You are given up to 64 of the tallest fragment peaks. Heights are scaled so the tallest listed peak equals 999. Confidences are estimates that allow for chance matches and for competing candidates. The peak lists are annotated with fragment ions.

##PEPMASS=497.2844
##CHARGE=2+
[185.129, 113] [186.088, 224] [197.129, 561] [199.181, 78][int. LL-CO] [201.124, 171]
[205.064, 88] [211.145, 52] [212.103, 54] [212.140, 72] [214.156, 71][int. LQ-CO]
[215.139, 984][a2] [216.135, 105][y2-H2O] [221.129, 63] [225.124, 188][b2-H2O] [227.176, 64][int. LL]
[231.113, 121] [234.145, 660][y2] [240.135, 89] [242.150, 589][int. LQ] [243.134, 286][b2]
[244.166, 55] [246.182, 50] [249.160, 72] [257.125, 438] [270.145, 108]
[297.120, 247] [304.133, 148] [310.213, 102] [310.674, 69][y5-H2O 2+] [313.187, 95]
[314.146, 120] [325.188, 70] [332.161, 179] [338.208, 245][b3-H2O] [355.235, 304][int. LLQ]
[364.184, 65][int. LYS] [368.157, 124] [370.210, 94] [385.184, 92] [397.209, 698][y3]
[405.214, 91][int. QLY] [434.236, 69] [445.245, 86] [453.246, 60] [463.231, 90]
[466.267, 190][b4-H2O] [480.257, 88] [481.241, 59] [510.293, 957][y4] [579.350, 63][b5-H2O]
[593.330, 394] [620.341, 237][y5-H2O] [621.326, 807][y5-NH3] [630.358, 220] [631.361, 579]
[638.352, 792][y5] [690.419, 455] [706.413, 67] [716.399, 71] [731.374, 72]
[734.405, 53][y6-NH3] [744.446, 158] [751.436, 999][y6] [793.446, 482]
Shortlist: {"ELLQLYSK": "99%"}
Mods: none; Chemical formula: C46H76N10O14; Mass error: -0.0 ppm; Intensity explained: 57%; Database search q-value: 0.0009; Protein's organism: Saccharomyces cerevisiae; Measured neutral mass: 992.554 Da; Order not shown by the fragments: E1-L2, S7-K8

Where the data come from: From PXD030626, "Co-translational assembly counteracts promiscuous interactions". Sampled organism(s): Saccharomyces cerevisiae. Sample conditions: material: affinity pull-down eluate. The proteins underwent trypsin digestion. The data come from Orbitrap Fusion Lumos. Multiply charged fragments may be listed at their singly charged m/z, since the data were charge-deconvoluted.